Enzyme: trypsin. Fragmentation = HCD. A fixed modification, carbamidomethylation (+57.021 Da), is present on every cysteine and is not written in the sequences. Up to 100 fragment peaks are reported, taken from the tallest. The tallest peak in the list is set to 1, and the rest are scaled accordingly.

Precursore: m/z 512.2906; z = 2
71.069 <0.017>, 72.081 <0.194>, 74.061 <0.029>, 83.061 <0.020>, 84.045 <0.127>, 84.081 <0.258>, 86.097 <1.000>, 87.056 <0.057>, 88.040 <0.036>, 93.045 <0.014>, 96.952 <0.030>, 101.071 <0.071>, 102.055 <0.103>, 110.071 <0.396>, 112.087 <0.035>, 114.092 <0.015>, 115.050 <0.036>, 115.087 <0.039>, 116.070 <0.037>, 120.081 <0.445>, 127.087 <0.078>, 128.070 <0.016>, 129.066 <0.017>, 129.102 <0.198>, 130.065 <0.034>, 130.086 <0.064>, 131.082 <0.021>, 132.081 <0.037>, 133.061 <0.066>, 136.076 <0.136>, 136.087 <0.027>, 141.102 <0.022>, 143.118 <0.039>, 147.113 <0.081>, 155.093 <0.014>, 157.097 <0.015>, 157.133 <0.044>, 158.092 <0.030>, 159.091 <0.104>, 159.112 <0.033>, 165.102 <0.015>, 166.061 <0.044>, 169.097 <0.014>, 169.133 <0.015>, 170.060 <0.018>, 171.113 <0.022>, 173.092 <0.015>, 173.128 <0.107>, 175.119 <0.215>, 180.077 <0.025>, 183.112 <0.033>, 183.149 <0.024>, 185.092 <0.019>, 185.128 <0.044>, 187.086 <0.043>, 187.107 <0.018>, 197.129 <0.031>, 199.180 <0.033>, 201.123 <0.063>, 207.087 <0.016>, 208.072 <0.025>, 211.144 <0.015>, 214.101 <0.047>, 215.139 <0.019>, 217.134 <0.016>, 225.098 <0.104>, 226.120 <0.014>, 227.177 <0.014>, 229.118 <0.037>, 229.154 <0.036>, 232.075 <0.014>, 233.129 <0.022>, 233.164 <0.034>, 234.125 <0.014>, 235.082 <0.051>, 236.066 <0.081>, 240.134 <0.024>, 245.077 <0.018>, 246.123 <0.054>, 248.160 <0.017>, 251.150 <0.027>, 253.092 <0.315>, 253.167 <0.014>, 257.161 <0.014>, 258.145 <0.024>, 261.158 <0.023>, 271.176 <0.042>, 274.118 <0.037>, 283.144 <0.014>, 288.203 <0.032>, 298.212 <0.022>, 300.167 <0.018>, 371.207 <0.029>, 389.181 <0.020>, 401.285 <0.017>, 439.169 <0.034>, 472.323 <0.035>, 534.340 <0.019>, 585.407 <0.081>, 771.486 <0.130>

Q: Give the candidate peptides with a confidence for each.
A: DHWLALIR [99%]

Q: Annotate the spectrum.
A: 86.10: imm. L/I; 88.04: a1; 110.07: imm. H; 112.09: imm. R-NH3; 157.13: int(LA-CO); 158.09: y1-NH3; 159.09: imm. W; 175.12: y1; 185.13: int(LA); 199.18: int(LI-CO); 225.10: a2; 227.18: int(LI); 235.08: b2-H2O; 253.09: b2; 271.18: y2-NH3; 288.20: y2; 298.21: int(LAL); 300.17: int(WL); 371.21: int(WLA); 401.29: y3; 439.17: b3; 472.32: y4; 585.41: y5; 771.49: y6

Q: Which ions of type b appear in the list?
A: b2 and b3.

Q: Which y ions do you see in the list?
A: y1, y2, y3, y4, y5 and y6.

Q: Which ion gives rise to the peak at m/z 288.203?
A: m/z: 288.203 | Ion: y2 | Description: the last 2 residues (IR), charge 1+

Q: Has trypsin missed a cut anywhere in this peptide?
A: No, none.